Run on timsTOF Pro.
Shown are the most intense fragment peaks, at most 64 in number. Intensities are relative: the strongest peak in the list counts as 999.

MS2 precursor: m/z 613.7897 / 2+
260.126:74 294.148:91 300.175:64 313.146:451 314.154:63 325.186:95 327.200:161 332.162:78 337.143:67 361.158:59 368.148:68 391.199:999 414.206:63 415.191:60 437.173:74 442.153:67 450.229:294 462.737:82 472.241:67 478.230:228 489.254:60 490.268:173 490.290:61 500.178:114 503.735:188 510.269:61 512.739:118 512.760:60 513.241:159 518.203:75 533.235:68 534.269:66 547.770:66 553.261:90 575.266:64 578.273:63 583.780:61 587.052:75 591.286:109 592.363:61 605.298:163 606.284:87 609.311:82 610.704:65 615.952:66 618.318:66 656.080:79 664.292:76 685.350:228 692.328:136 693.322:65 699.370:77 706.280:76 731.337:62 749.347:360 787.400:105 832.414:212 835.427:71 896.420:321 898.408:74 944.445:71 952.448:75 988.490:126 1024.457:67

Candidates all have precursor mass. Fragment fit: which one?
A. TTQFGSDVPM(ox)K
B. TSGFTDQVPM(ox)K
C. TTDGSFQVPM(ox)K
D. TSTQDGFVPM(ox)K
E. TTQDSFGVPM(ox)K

It is A, TTQFGSDVPM(ox)K. The number of matched b and y ions is 9 for A, 4 for B, 6 for C, 3 for D and 6 for E.

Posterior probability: 98%
Fragment annotation: 294.15 y2, 313.15 b3-H2O, 327.20 y3-CH4SO, 391.20 y3, 478.23 b4, 490.27 y4, 503.74 y9-H2O++, 512.74 y9++, 605.30 y5, 685.35 y7-CH4SO, 692.33 y6, 731.34 y7-H2O, 749.35 y7, 832.41 y8-CH4SO, 896.42 y8